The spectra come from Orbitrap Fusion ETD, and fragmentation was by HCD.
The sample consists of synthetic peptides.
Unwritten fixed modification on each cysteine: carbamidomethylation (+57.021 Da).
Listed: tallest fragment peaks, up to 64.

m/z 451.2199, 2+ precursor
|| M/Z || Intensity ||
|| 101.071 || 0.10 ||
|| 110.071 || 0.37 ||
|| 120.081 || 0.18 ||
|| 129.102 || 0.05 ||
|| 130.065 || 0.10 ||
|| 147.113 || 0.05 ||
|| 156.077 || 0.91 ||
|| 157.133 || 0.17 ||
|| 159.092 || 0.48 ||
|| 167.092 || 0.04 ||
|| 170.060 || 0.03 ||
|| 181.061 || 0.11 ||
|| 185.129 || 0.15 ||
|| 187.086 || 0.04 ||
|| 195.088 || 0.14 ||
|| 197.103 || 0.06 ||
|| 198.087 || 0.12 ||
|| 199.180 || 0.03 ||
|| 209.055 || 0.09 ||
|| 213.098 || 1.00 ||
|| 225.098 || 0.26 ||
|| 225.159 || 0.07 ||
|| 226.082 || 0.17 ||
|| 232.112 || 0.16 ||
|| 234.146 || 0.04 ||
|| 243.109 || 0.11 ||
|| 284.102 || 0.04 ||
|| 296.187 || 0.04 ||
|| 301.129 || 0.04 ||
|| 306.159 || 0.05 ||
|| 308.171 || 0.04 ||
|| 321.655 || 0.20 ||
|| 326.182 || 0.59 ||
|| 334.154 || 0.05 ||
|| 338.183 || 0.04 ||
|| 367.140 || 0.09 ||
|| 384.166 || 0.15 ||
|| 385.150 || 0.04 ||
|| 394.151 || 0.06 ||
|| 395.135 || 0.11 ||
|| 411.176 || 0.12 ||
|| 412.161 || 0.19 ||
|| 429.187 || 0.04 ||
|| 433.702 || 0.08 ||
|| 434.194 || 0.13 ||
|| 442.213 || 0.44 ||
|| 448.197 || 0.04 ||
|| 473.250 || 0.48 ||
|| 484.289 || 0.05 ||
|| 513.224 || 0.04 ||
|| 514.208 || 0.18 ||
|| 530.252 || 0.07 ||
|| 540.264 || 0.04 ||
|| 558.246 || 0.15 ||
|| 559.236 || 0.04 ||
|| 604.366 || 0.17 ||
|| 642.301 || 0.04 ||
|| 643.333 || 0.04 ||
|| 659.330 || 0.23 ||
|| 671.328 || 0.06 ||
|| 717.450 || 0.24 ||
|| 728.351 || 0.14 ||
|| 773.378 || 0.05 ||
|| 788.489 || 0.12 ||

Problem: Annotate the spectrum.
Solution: a1 101.071, imm. H 110.071, imm. F 120.081, y1 156.077, imm. W 159.092, y2-H2O 195.088, y2 213.098, b2-H2O 225.098, b2-NH3 226.082, b2 243.109, internal-NW 301.129, internal-WF-CO 306.159, y3-H2O 308.171, y3 326.182, internal-WF 334.154, b3-H2O 411.176, b3-NH3 412.161, b3 429.187, precursor-H2O 2+ 442.213, internal-NWF 448.197, y4 473.250, b4-H2O 558.246, y5 659.330, b5-H2O 671.328, b6-H2O 728.351, y6 773.378

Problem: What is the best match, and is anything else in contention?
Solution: QNWFLGH, probability 99%